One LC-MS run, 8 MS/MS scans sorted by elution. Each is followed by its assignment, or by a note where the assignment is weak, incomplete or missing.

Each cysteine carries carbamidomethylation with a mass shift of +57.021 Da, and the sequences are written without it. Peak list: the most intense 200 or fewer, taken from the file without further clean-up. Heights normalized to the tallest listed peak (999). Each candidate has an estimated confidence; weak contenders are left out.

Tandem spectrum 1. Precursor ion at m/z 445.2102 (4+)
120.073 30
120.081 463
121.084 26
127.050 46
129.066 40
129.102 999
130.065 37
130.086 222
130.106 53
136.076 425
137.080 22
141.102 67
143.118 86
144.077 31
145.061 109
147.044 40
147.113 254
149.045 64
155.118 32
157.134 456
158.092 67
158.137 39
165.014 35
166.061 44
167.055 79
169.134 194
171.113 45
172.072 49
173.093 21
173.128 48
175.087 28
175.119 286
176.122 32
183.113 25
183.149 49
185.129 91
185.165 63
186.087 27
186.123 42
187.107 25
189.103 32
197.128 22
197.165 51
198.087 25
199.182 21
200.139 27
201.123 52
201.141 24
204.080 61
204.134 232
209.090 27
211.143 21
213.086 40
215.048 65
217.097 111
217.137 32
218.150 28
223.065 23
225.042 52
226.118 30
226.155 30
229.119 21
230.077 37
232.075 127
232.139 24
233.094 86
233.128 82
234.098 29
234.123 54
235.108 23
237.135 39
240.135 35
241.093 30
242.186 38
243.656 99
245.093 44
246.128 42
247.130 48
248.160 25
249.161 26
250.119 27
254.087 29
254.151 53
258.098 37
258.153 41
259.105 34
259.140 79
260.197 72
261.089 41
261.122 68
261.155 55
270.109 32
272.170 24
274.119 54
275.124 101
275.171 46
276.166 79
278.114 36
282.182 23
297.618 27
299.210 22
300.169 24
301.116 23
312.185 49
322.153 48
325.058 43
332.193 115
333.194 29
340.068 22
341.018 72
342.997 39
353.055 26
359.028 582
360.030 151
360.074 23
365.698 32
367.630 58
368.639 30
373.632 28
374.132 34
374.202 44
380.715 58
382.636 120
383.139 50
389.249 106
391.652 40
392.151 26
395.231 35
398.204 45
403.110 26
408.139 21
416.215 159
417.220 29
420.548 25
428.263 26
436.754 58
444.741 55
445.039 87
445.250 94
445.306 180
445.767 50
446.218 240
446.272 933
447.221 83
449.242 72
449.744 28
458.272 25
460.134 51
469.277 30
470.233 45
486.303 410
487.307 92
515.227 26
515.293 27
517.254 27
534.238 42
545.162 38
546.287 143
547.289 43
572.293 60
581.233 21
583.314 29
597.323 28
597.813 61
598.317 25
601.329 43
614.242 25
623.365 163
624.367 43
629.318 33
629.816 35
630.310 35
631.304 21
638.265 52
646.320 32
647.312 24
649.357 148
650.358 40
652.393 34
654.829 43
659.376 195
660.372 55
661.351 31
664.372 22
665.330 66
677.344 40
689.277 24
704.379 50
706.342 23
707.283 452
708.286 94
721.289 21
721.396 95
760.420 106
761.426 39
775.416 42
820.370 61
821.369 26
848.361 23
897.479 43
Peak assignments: [(175.119, "y1"), (276.166, "y2"), (389.249, "y3"), (486.303, "y4"), (243.656, "y4²⁺"), (623.365, "y5"), (312.185, "y5²⁺"), (760.420, "y6"), (380.715, "y6²⁺"), (897.479, "y7"), (449.242, "y7²⁺"), (572.293, "y9²⁺"), (629.318, "y10²⁺"), (145.061, "b2"), (158.092, "y1-NH3"), (258.153, "y2-H2O"), (259.140, "y2-NH3"), (186.123, "y3-H2O²⁺"), (469.277, "y4-NH3"), (127.050, "b2-H2O"), (120.081, "imm(F)"), (121.084, "imm(F)+i"), (176.122, "y1+i"), (449.744, "y7²⁺+i"), (487.307, "y4+i"), (624.367, "y5+i"), (629.816, "y10²⁺+i"), (761.426, "y6+i")]
Possible peptides:
1) SGN[+0.9840]FNNM[+15.9949]VHHHPITR, probability 35%
2) SGNFN[+0.9840]NM[+15.9949]VHHHPITR, probability 30%
3) SGNFNN[+0.9840]M[+15.9949]VHHHPITR, probability 25%

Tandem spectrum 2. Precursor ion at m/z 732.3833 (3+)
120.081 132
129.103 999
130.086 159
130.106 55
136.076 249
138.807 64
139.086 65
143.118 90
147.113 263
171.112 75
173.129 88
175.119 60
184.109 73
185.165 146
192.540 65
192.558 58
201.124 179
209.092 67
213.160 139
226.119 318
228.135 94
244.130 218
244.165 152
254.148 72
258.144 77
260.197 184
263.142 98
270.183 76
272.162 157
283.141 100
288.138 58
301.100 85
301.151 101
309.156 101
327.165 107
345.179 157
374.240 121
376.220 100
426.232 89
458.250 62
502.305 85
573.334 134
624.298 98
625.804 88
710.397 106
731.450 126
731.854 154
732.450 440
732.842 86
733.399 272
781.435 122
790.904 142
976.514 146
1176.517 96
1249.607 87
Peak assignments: [(147.113, "y1"), (260.197, "y2"), (374.240, "y3"), (502.305, "y4"), (573.334, "y5"), (710.397, "y6"), (781.435, "y7"), (790.904, "y15²⁺"), (244.130, "b2"), (345.179, "b3"), (258.144, "b5²⁺"), (129.103, "y1-H2O"), (130.086, "y1-NH3"), (226.119, "b2-H2O"), (327.165, "b3-H2O"), (426.232, "b4-H2O"), (270.183, "VAV internal"), (272.162, "TVA internal"), (136.076, "imm(Y)"), (130.106, "y1-H2O+i")]
Possible peptides:
1) DKTVAVLGYGSQGHAHAQNLK as its M+1 isotope, probability 99%
Formula: C95H152N30O30

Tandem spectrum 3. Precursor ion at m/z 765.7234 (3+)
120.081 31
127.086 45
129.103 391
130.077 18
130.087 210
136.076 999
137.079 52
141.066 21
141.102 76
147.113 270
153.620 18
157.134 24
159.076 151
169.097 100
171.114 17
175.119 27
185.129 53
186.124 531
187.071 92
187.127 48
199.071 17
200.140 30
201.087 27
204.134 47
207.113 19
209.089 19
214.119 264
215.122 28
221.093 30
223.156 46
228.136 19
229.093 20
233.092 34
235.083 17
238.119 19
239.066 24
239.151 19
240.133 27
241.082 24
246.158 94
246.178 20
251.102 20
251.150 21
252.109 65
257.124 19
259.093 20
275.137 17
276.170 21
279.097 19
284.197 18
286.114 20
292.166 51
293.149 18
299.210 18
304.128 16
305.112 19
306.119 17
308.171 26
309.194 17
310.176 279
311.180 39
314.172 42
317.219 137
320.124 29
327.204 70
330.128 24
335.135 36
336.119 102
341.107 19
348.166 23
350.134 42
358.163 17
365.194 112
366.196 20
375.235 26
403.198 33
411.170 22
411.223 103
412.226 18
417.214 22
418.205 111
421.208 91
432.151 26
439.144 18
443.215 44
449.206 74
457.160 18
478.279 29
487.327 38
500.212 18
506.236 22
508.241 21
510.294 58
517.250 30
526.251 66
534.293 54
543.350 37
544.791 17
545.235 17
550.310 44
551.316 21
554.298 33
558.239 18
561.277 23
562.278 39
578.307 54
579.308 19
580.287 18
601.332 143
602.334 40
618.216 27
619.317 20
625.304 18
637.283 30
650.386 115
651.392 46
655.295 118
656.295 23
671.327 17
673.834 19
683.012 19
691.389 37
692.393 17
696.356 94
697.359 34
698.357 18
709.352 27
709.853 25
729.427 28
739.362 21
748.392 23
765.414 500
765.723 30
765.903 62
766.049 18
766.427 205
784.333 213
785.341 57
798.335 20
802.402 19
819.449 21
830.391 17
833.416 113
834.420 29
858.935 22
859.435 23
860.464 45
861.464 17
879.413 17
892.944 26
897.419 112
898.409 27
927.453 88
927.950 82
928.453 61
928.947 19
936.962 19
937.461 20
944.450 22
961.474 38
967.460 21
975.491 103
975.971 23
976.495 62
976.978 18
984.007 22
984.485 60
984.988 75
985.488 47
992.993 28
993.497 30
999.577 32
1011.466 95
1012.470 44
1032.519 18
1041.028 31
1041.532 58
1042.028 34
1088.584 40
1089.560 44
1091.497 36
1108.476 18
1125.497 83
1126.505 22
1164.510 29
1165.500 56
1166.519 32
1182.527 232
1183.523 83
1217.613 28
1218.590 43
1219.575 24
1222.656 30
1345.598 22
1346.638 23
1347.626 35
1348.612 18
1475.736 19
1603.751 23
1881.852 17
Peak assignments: [(147.113, "y1"), (310.176, "y2"), (510.294, "y4"), (696.356, "y6"), (833.416, "y7"), (417.214, "y7²⁺"), (961.474, "y8"), (1218.590, "y10"), (1347.626, "y11"), (1475.736, "y12"), (1603.751, "y13"), (802.402, "y13²⁺"), (858.935, "y14²⁺"), (927.453, "y15²⁺"), (984.485, "y16²⁺"), (1041.028, "y17²⁺"), (214.119, "b2"), (327.204, "b3"), (578.307, "b5"), (691.389, "b6"), (819.449, "b7"), (892.944, "b15²⁺"), (992.993, "b17²⁺"), (129.103, "y1-H2O"), (130.087, "y1-NH3"), (292.166, "y2-H2O"), (293.149, "y2-NH3"), (944.450, "y8-NH3"), (975.491, "y16-H2O²⁺"), (975.971, "y16-NH3²⁺"), (1032.519, "y17-NH3²⁺"), (309.194, "b3-H2O"), (561.277, "b5-NH3"), (984.007, "b17-H2O²⁺"), (186.124, "a2"), (299.210, "a3"), (550.310, "a5"), (159.076, "GE-CO internal"), (187.071, "GE internal"), (200.140, "LN-CO internal"), (223.156, "HI-CO internal"), (228.136, "LN internal"), (241.082, "EE-H2O internal"), (251.150, "HI internal"), (252.109, "NH internal"), (257.124, "QQ internal"), (259.093, "EE internal"), (365.194, "LNH internal"), (478.279, "LNHI internal"), (136.076, "imm(Y)"), (137.079, "imm(Y)+i"), (187.127, "a2+i"), (215.122, "b2+i"), (311.180, "y2+i"), (366.196, "LNH internal+i"), (551.316, "a5+i"), (562.278, "b5-NH3+i"), (579.308, "b5+i"), (692.393, "b6+i"), (697.359, "y6+i"), (698.357, "y6+2i"), (834.420, "y7+i"), (859.435, "y14²⁺+i"), (927.950, "y15²⁺+i"), (928.453, "y15²⁺+2i"), (928.947, "y15²⁺+3i"), (984.988, "y16²⁺+i"), (985.488, "y16²⁺+2i"), (993.497, "b17²⁺+i"), (1041.532, "y17²⁺+i"), (1042.028, "y17²⁺+2i")]
Possible peptides:
1) NVLNHIQKEEQQHGESIYK as its M+1 isotope, probability 99%
Formula: C99H156N30O33

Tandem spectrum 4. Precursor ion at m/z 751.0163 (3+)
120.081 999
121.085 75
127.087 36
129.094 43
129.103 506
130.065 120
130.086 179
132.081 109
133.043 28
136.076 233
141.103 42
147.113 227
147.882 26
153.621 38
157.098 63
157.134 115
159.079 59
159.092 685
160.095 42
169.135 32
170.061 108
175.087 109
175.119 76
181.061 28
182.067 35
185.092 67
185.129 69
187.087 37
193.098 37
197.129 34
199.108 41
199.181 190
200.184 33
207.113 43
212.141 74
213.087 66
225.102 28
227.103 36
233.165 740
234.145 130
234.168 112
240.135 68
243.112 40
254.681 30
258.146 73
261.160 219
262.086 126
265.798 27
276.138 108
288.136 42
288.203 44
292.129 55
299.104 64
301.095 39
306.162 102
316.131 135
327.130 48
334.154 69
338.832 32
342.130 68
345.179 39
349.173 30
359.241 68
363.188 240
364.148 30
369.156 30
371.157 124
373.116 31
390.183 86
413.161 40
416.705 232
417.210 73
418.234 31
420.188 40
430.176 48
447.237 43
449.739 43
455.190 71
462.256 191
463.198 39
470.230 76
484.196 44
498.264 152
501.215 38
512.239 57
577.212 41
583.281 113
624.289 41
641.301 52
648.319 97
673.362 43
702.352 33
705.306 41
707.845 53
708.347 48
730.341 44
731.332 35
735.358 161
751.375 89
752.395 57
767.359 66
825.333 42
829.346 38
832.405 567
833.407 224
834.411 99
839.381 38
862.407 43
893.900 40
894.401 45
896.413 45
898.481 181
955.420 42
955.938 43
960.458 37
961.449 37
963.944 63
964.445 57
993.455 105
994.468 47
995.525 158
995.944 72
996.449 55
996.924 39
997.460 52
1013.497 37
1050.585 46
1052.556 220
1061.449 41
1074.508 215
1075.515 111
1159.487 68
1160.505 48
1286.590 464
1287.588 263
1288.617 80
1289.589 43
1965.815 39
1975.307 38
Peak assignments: [(147.113, "y1"), (363.188, "y3"), (462.256, "y4"), (648.319, "y6"), (735.358, "y7"), (832.405, "y8"), (416.705, "y8²⁺"), (960.458, "y10"), (1074.508, "y12"), (1286.590, "y14"), (707.845, "y15²⁺"), (995.944, "y19²⁺"), (261.160, "b2"), (447.237, "b3"), (129.103, "y1-H2O"), (130.086, "y1-NH3"), (258.146, "y2-H2O"), (345.179, "y3-H2O"), (893.900, "y18-H2O²⁺"), (963.944, "y19-CH4SO²⁺"), (233.165, "a2"), (157.098, "PS-CO internal"), (185.092, "PS internal"), (213.087, "PN[+0.9840] internal"), (262.086, "NM[+15.9949] internal"), (276.138, "M[+15.9949]K internal"), (288.136, "WE-CO internal"), (306.162, "FW-CO internal"), (316.131, "WE internal"), (327.130, "PN[+0.9840]GG internal"), (334.154, "FW internal"), (371.157, "PSGE internal"), (390.183, "NM[+15.9949]K internal"), (430.176, "WEN internal"), (455.190, "PN[+0.9840]GGGA internal"), (463.198, "FWE internal"), (577.212, "WENM[+15.9949] internal"), (120.081, "imm(F)"), (159.092, "imm(W)"), (121.085, "imm(F)+i"), (160.095, "imm(W)+i"), (234.168, "a2+i"), (417.210, "y8²⁺+i"), (708.347, "y15²⁺+i"), (833.407, "y8+i"), (834.411, "y8+2i"), (894.401, "y18-H2O²⁺+i"), (964.445, "y19-CH4SO²⁺+i"), (996.449, "y19²⁺+i"), (1075.515, "y12+i"), (1287.588, "y14+i")]
Possible peptides:
1) IFWENM[+15.9949]KPN[+0.9840]GGGAPSGEVSEK, probability 95%
Formula: C98H147N25O34S

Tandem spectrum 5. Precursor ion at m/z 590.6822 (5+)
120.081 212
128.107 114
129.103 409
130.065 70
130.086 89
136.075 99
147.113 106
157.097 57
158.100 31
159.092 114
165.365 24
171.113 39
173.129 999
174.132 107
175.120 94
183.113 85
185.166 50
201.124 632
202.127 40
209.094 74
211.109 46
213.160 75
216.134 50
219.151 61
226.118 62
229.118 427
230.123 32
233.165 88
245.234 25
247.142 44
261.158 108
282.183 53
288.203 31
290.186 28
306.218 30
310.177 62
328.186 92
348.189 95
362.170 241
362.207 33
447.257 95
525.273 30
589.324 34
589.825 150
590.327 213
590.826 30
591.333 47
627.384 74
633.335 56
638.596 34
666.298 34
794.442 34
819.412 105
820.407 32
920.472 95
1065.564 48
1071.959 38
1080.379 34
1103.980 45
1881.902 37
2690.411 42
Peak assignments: [(147.113, "y1"), (261.158, "y2"), (348.189, "y3"), (447.257, "y4"), (633.335, "y5"), (819.412, "y6"), (201.124, "b2"), (129.103, "y1-H2O"), (130.086, "y1-NH3"), (183.113, "b2-H2O"), (282.183, "b3-H2O"), (362.207, "b7-H2O²⁺"), (173.129, "a2"), (185.166, "IV-CO internal"), (211.109, "VE-H2O internal"), (213.160, "IV internal"), (216.134, "SK internal"), (229.118, "VE internal"), (136.075, "imm(Y)"), (159.092, "imm(W)"), (174.132, "a2+i"), (202.127, "b2+i"), (230.123, "VE internal+i")]
Possible peptides:
1) SIVEPSKDTTDYEHLQHM[+15.9949]WWVSNK as its M+3 isotope, probability 85%
Formula: C131H192N34O42S

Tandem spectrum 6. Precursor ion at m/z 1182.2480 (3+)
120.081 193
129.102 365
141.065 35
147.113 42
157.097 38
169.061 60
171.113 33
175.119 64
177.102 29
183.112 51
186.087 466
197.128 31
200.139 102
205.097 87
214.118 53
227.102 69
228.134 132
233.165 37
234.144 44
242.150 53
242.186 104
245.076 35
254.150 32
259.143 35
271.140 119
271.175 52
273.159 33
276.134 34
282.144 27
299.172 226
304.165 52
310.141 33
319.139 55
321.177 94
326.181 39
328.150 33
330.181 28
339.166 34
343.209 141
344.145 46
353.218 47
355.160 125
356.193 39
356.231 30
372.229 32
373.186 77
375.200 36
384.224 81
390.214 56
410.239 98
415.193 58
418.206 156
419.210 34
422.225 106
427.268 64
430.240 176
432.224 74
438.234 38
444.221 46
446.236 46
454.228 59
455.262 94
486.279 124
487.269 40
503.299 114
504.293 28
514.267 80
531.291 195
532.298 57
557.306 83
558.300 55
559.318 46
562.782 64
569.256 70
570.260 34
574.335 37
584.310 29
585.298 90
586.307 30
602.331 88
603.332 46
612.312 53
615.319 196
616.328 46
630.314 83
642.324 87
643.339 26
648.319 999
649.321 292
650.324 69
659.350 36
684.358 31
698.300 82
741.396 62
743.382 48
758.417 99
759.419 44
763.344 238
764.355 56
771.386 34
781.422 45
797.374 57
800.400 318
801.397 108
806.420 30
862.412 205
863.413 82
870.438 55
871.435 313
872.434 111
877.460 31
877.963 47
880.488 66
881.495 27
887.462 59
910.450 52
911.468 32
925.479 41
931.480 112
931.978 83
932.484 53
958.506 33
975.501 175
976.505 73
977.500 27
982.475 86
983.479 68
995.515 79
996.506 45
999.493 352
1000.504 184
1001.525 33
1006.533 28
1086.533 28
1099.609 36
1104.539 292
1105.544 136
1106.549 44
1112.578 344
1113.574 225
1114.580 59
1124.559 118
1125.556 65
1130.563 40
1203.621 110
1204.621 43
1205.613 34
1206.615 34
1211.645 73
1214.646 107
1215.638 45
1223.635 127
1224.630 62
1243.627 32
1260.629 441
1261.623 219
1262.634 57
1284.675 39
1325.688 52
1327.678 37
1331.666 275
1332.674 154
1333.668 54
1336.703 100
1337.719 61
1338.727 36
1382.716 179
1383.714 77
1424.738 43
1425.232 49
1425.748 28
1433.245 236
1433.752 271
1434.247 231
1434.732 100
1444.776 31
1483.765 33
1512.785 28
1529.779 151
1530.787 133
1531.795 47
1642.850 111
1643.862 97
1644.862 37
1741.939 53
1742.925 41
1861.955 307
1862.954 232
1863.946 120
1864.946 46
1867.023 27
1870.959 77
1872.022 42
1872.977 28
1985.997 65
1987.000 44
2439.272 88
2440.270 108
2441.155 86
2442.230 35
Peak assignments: [(147.113, "y1"), (958.506, "y8"), (1130.563, "y10"), (630.314, "y11²⁺"), (1872.977, "y17"), (171.113, "b2"), (242.150, "b3"), (446.236, "b5"), (559.318, "b6"), (129.102, "y1-H2O"), (120.081, "imm(F)")]
Possible peptides:
1) LGAFGLTEPNAGTDAAGQQTTAVLEGDHYVLNGQK as its M+1 isotope, probability 45%
2) LGAFGLTEPN[+0.9840]AGTDAAGQQTTAVLEGDHYVLNGQK, probability 5%
The extra dalton could be deamidation or an isotope peak.

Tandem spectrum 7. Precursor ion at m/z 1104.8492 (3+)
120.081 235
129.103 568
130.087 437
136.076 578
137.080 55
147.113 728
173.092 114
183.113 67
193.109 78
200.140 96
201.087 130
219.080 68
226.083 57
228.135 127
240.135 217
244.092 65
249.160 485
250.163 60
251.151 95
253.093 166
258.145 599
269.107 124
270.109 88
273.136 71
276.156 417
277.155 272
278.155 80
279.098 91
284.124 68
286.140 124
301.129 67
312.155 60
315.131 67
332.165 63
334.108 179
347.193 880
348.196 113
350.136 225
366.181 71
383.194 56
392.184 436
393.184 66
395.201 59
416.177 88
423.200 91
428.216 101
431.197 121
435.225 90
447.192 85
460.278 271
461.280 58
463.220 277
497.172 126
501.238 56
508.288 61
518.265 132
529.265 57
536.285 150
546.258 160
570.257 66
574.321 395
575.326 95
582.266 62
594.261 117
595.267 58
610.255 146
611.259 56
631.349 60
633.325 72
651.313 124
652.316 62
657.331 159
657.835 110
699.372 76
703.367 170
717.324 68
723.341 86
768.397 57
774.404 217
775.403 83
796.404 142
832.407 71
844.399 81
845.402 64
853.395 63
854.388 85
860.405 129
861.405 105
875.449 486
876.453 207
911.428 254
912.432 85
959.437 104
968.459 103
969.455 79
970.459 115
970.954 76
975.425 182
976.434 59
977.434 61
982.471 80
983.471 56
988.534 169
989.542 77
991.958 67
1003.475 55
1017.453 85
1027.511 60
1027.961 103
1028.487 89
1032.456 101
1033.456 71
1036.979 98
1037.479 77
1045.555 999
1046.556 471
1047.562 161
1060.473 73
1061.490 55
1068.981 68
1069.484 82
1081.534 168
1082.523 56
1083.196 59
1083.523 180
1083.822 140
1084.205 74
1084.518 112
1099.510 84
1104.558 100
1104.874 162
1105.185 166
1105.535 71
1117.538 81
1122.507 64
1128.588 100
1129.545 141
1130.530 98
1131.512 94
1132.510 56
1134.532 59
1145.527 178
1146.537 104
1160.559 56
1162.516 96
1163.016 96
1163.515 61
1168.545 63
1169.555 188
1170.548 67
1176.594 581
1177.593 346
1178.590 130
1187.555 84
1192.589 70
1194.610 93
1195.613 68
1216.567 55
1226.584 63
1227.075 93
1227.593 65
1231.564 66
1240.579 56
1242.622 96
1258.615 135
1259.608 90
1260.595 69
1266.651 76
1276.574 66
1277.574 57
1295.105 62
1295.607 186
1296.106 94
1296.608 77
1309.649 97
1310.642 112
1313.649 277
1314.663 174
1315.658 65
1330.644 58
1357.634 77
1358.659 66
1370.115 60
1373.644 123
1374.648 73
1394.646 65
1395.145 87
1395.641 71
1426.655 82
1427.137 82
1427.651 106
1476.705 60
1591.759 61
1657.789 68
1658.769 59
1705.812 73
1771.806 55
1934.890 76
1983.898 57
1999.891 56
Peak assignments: [(147.113, "y1"), (276.156, "y2"), (347.193, "y3"), (460.278, "y4"), (574.321, "y5"), (703.367, "y6"), (774.404, "y7"), (875.449, "y8"), (988.534, "y9"), (1045.555, "y10"), (1176.594, "y11"), (1313.649, "y12"), (657.331, "y12²⁺"), (1476.705, "y13"), (1591.759, "y14"), (853.395, "y15²⁺"), (970.459, "y17²⁺"), (1027.961, "y18²⁺"), (1169.555, "y21²⁺"), (1295.607, "y23²⁺"), (277.155, "b2"), (392.184, "b3"), (463.220, "b4"), (610.255, "b5"), (723.341, "b6"), (860.405, "b7"), (975.425, "b8"), (1032.456, "b9"), (1145.527, "b10"), (1258.615, "b11"), (1373.644, "b12"), (1999.891, "b17"), (1068.981, "b18²⁺"), (1370.115, "b24²⁺"), (1427.137, "b25²⁺"), (129.103, "y1-H2O"), (130.087, "y1-NH3"), (258.145, "y2-H2O"), (844.399, "y15-H2O²⁺"), (1160.559, "y21-H2O²⁺"), (546.258, "b5-CH4SO"), (796.404, "b7-CH4SO"), (911.428, "b8-CH4SO"), (1081.534, "b10-CH4SO"), (1309.649, "b12-CH4SO"), (1657.789, "b15-CH4SO"), (249.160, "a2"), (435.225, "a4"), (832.407, "a7"), (1117.538, "a10"), (173.092, "TA internal"), (200.140, "NI-CO internal"), (201.087, "AE internal"), (219.080, "AM[+15.9949] internal"), (226.083, "EN-H2O internal"), (228.135, "NI internal"), (244.092, "EN internal"), (251.151, "LH internal"), (253.093, "HD internal"), (269.107, "HM internal"), (273.136, "YH-CO internal"), (279.098, "YD internal"), (286.140, "DGL internal"), (301.129, "YH internal"), (315.131, "AEN internal"), (332.165, "AM[+15.9949]L internal"), (334.108, "DAM[+15.9949] internal"), (350.136, "YDA internal"), (366.181, "LHD internal"), (416.177, "TAEN internal"), (423.200, "LHDG internal"), (428.216, "AENI internal"), (447.192, "DAM[+15.9949]L internal"), (497.172, "YDAM[+15.9949] internal"), (120.081, "imm(F)"), (136.076, "imm(Y)"), (137.080, "imm(Y)+i"), (250.163, "a2+i"), (348.196, "y3+i"), (393.184, "b3+i"), (461.280, "y4+i"), (575.326, "y5+i"), (611.259, "b5+i"), (657.835, "y12²⁺+i"), (775.403, "y7+i"), (861.405, "b7+i"), (876.453, "y8+i"), (912.432, "b8-CH4SO+i"), (970.954, "y17²⁺+i"), (976.434, "b8+i"), (977.434, "b8+2i"), (989.542, "y9+i"), (1033.456, "b9+i"), (1046.556, "y10+i"), (1047.562, "y10+2i"), (1069.484, "b18²⁺+i"), (1146.537, "b10+i"), (1177.593, "y11+i"), (1178.590, "y11+2i"), (1259.608, "b11+i"), (1296.106, "y23²⁺+i"), (1296.608, "y23²⁺+2i"), (1310.642, "b12-CH4SO+i"), (1314.663, "y12+i"), (1315.658, "y12+2i"), (1374.648, "b12+i"), (1427.651, "b25²⁺+i")]
Possible peptides:
1) IYDAM[+15.9949]LHDGLIDSFNN[+0.9840]YHMGITAENIAEK, probability 55%
2) IYDAM[+15.9949]LHDGLIDSFN[+0.9840]NYHMGITAENIAEK, probability 45%
Too few site-determining ions to place the modification firmly.

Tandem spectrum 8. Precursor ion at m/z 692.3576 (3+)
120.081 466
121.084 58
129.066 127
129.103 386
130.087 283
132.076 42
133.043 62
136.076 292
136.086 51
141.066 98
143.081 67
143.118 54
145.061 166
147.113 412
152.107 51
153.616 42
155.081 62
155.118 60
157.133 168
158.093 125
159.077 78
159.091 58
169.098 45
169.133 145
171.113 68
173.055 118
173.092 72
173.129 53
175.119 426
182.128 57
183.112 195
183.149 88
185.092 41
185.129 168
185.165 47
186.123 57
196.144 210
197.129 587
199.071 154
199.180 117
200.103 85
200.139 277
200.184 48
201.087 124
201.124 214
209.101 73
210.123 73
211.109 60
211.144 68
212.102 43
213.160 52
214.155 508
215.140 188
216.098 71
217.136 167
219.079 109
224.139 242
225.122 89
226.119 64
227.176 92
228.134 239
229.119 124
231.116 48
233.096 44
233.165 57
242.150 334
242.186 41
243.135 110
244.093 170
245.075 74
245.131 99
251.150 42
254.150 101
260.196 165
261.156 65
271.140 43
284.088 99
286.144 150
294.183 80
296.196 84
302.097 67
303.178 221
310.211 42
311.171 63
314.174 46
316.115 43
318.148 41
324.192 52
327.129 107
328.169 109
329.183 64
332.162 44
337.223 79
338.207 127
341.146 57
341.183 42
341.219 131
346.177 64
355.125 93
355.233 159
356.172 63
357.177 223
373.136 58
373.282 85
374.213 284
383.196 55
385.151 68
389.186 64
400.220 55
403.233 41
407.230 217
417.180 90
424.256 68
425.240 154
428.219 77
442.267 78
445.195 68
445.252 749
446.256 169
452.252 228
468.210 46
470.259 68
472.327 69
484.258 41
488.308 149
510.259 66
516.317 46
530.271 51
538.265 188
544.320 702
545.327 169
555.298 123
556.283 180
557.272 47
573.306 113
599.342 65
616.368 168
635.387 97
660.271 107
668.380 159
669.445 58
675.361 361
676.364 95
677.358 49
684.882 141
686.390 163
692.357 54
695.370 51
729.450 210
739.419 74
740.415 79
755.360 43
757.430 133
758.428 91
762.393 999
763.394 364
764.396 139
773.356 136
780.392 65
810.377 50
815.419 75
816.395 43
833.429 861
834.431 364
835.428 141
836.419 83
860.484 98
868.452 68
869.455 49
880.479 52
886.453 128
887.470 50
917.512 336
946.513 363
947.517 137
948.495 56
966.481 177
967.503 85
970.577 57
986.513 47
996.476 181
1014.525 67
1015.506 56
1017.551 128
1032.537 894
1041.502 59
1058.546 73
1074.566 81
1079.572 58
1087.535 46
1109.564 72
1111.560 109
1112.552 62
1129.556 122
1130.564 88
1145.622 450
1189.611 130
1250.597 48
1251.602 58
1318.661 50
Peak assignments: [(175.119, "y1"), (303.178, "y3"), (374.213, "y4"), (445.252, "y5"), (544.320, "y6"), (675.361, "y7"), (762.393, "y8"), (833.429, "y9"), (946.513, "y10"), (1017.551, "y11"), (1074.566, "y12"), (228.134, "b2"), (341.219, "b3"), (442.267, "b4"), (573.306, "b5"), (686.390, "b6"), (757.430, "b7"), (1129.556, "b11"), (158.093, "y1-NH3"), (815.419, "y9-H2O"), (816.395, "y9-NH3"), (210.123, "b2-H2O"), (211.109, "b2-NH3"), (324.192, "b3-NH3"), (424.256, "b4-H2O"), (425.240, "b4-NH3"), (555.298, "b5-H2O"), (556.283, "b5-NH3"), (668.380, "b6-H2O"), (739.419, "b7-H2O"), (868.452, "b8-H2O"), (200.139, "a2"), (692.357, "prec³⁺"), (200.103, "AAG internal"), (242.150, "GAL internal"), (244.093, "N[+0.9840]GA internal"), (271.140, "AAGA internal"), (284.088, "EN[+0.9840]G-H2O internal"), (302.097, "EN[+0.9840]G internal"), (314.174, "LAE internal"), (316.115, "AEN[+0.9840] internal"), (318.148, "SMV internal"), (328.169, "LTM-H2O internal"), (346.177, "LTM internal"), (357.177, "N[+0.9840]GAL internal"), (373.136, "AEN[+0.9840]G internal"), (389.186, "ASMV internal"), (446.256, "y5+i"), (545.327, "y6+i"), (676.364, "y7+i"), (758.428, "b7+i"), (763.394, "y8+i"), (764.396, "y8+2i"), (834.431, "y9+i"), (835.428, "y9+2i"), (869.455, "b8-H2O+i"), (947.517, "y10+i"), (1130.564, "b11+i")]
Possible peptides:
1) QVLTMLAEN[+0.9840]GALASMVAAGAR, probability 90%
Formula: C87H151N25O29S2

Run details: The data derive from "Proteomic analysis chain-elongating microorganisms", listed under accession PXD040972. A chain-elongating enrichment culture dominated by Clostridium kluyveri was grown in batch bioreactors with ethanol as the only substrate (or with added acetate or butyrate) to test whether the catabolic stoichiometry shifts, for example to direct ethanol-to-hexanoate conversion. Whole-cell shotgun proteomics compared biomass from the inoculum with samples taken at the start of later metabolic phases of the ethanol-only batch, each injected in technical replicate. Experimental condition: organism: Clostridium kluyveri-dominated enrichment culture; material: cell pellet; medium: mineral medium. Protease used: trypsin. Setup: Q Exactive, HCD.